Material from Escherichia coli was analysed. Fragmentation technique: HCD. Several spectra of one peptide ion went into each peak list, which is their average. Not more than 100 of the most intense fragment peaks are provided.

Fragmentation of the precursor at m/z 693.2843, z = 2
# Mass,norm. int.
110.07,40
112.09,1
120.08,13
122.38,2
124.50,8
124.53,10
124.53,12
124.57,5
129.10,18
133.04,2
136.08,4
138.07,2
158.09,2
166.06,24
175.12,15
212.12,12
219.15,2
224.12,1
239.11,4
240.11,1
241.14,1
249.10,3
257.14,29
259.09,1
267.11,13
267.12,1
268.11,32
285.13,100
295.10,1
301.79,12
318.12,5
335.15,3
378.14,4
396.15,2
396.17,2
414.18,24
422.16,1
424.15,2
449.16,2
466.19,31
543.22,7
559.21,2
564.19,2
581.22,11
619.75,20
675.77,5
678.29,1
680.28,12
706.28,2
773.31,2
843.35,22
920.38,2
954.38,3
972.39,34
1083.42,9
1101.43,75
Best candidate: FHEEYVDMC[Carbamidomethyl]R (0.99)
Chemical formula: C59H84N16O19S2
Share of listed intensity explained: 77%
Bond coverage: 9 of 9
Source protein: Threonine--tRNA ligase (thrS, P0A8M3)
Location: 174-183
Residues whose order the peaks leave open: none
Interpreted peaks: 285.13: b2 | 1101.43: y8 | 110.07: imm. H | 972.39: y7 | 466.19: y3 | 257.14: a2 | 414.18: b3 | 843.35: y6 | 619.75: y9(2+) | 175.12: y1 | 120.08: imm. F | 267.11: int(HE) | 680.28: y5 | 581.22: y4 | 1083.42: y8-H2O | 543.22: b4 | 318.12: y2-NH3 | 136.08: imm. Y | 239.11: int(HE-CO) | 378.14: int(HEE-H2O) | 249.10: int(HE-H2O) | 954.38: y7-H2O | 335.15: y2 | 706.28: b5 | 158.09: y1-NH3 | 449.16: y3-NH3 | 133.04: imm. C(cam) | 564.19: y4-NH3 | 920.38: b7 | 396.17: b3-H2O | 559.21: int(HEEY) | 396.15: int(HEE) | 678.29: a5 | 112.09: imm. R-NH3 | 267.12: b2-H2O | 259.09: int(EE) | 240.11: int(HE-CO) 13C | 422.16: int(EEY)